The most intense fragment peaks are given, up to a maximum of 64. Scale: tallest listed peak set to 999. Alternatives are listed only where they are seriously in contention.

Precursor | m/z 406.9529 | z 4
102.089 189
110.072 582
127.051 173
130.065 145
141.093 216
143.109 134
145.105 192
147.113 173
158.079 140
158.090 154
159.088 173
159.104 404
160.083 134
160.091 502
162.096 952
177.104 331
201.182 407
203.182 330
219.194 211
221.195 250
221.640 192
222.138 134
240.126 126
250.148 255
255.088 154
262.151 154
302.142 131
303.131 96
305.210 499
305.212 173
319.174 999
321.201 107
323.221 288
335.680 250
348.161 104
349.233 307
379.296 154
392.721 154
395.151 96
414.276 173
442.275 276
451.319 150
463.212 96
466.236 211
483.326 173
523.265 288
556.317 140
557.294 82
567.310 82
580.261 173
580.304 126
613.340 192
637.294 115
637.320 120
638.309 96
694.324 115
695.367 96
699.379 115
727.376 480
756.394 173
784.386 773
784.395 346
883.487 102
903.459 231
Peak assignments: 110.072 H immonium, 158.090 y1-NH3, 160.091 y3++, 221.640 b1++, 250.148 b2++, 262.151 y2, 302.142 y3-NH3, 305.212 intact tag, 319.174 y3, 335.680 b5++, 414.276 a1, 442.275 b1, 466.236 y4, 523.265 y5, 556.317 b3, 613.340 b4, 637.294 y7, 694.324 y8, 699.379 a6, 727.376 b6, 784.395 b7
Likeliest peptide: [iTRAQ8plex]-HGGGGGGFGGGGFGSR
ID confidence: near certain
Modifications: an iTRAQ 8-plex tag on the N-terminus
Calculated mass: 1623.7809 Da
Mass error: +1.0 ppm
Matched intensity: 39%
Bond coverage: 13 of 15
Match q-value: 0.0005
Organism: Homo sapiens
Observed mass: 1623.782 Da
Residues whose order the peaks leave open: S15-R16

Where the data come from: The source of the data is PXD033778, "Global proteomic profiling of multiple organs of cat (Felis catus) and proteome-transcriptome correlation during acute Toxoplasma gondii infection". The biological source of the sample is Felis catus. Recorded for this sample: time: 7 days post-infection. The peptides come from proteins digested with trypsin. Which instrument? TripleTOF 5600.